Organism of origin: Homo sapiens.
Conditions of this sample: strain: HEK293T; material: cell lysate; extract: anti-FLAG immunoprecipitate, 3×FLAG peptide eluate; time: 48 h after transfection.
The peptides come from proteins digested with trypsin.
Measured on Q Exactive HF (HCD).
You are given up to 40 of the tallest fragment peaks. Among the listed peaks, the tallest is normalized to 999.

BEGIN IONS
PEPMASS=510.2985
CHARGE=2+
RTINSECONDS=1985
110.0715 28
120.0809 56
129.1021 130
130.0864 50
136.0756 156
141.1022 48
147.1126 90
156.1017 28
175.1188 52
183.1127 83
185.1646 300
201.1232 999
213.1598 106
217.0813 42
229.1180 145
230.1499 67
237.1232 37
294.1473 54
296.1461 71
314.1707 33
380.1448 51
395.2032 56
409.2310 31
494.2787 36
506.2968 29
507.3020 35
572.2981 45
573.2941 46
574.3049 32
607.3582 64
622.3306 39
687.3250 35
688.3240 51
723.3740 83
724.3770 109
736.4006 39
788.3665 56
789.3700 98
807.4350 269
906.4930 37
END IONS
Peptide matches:
1. LVAELVGYR (99%)
Modifications: none | Molecular formula: C47H78N12O13 | Theoretical neutral mass: 1018.5811 Da | Mass error: +1.3 ppm | Matched intensity: 30% | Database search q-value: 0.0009 | Protein's organism: Homo sapiens | Peptide ends: one end was not made by the enzyme | Order not shown by the fragments: G7-Y8
Fragment ions: imm. Y = 136.0756 | y1 = 175.1188 | a2 = 185.1646 | b2 = 213.1598 | internal AEL = 314.1707 | y3 = 395.2032 | y4 = 494.2787 | y5 = 607.3582 | y6 = 736.4006 | y7 = 807.4350 | y8 = 906.4930